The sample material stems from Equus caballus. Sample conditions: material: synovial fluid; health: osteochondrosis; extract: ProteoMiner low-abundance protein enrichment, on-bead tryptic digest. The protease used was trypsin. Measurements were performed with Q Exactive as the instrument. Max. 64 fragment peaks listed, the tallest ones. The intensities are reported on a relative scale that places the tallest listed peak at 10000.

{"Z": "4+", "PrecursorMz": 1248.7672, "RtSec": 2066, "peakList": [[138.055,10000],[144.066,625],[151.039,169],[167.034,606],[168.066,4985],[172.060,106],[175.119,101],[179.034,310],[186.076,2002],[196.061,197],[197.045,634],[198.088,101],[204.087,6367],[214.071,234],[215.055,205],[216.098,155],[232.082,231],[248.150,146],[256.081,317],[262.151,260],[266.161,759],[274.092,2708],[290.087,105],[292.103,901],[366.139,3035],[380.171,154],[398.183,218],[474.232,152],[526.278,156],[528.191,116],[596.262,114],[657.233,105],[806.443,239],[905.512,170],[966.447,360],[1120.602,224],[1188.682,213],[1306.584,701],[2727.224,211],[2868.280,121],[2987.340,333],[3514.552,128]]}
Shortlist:
1. YPHKPEINC[Carbamidomethyl]TTHPGADLQENFC[Carbamidomethyl]R with an N-glycan of about 2206 Da, composition not settled, taking the precursor as the M+2 isotope peak [90%]
Measured neutral mass: 4991.040 Da
Explained peaks:
oxonium HexNAc fragment: 138.055
oxonium HexNAc fragment: 144.066
oxonium HexNAc-2H2O: 168.066
y1: 175.119
oxonium HexNAc-H2O: 186.076
oxonium HexNAc: 204.087
HK internal: 266.161
oxonium NeuAc-H2O: 274.092
oxonium NeuAc: 292.103
oxonium HexHexNAc: 366.139
b3-H2O: 380.171
b3: 398.183
b4: 526.278
oxonium Hex2HexNAc: 528.191
y4: 596.262
oxonium HexHexNAcNeuAc: 657.233
y7: 966.447
y11: 1306.584
Y1: 2987.340
Y4: 3514.552